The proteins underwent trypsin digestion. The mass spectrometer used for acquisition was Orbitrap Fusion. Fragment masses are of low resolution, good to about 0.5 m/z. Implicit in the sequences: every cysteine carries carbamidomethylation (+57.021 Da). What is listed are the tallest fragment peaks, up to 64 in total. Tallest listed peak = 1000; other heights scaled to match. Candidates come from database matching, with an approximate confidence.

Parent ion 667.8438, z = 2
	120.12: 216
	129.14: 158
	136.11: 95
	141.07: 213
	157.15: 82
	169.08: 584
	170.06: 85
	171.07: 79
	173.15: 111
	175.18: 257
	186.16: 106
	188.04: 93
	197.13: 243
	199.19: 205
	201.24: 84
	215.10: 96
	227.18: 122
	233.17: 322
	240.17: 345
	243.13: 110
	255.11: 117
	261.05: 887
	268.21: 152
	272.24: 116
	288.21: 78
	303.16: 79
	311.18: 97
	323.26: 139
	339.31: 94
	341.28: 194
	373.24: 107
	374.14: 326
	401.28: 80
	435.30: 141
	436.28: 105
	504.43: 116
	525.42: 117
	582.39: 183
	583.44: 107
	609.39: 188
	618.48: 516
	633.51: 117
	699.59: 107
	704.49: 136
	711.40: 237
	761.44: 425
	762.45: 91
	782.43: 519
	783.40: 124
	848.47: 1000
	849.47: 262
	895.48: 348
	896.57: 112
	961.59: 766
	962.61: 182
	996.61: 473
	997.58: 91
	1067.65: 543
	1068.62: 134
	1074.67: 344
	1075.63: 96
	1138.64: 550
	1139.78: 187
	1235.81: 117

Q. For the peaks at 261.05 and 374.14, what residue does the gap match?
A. The two peaks differ by 113.09; this matches leucine or isoleucine (L/I), residue mass 113.08.

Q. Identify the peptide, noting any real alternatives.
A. MEILSGAEMVVR
How sure: secure

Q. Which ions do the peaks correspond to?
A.
848.47	y8
261.05	b2
961.59	y9
761.44	y7
1074.67	y10
374.14	b3
233.17	a2
849.47	y8 13C
175.18	y1
962.61	y9 13C
704.49	y6
633.51	y5
504.43	y4
243.13	b2-H2O
373.24	y3
1075.63	y10 13C
762.45	y7 13C
157.15	y1-H2O